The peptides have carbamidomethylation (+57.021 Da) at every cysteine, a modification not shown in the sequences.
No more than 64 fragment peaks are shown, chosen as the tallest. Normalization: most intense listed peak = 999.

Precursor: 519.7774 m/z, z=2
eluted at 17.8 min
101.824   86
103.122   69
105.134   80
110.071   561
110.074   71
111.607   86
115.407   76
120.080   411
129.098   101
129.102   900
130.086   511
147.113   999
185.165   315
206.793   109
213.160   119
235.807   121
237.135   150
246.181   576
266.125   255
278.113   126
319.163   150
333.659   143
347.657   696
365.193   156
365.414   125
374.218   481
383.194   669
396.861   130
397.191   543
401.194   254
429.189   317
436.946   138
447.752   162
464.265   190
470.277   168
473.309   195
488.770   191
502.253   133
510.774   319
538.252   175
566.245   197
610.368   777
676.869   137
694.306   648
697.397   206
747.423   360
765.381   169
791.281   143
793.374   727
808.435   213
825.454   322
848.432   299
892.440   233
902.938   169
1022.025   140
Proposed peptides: {"GSFHHQVVK": "99%"}
Elemental formula: C47H71N15O12; Monoisotopic mass: 1037.5407 Da; Precursor mass error: -0.4 ppm; Share of listed intensity explained: 69%; Backbone bonds with an ion: 7 of 8; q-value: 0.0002; Taxon: Flavobacterium johnsoniae; Neutral mass: 1037.540 Da
Fragment annotation: 147.11 y1, 129.10 y1-H2O, 610.37 y5, 793.37 b7, 347.66 b6^2, 694.31 b6, 246.18 y2, 110.07 H immonium, 397.19 b7^2, 130.09 y1-NH3, 374.22 y6^2, 120.08 F immonium, 747.42 y6, 510.77 precursor-H2O^2, 429.19 b4, 266.13 internal-HQ, 401.19 a4, 892.44 b8, 566.25 b5, 473.31 y4, 464.27 internal-HQVV, 538.25 a5, 765.38 a7, 447.75 y7^2, 365.19 internal-HQV, 502.25 internal-HHQV

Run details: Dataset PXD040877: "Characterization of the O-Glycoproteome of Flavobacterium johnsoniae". The sample comes from Flavobacterium johnsoniae UW101. The sample: strain: UW101; extract: SDS-PAGE gel bands, trypsin digest. The digesting enzyme was trypsin. The mass spectrometer was Orbitrap Fusion Lumos.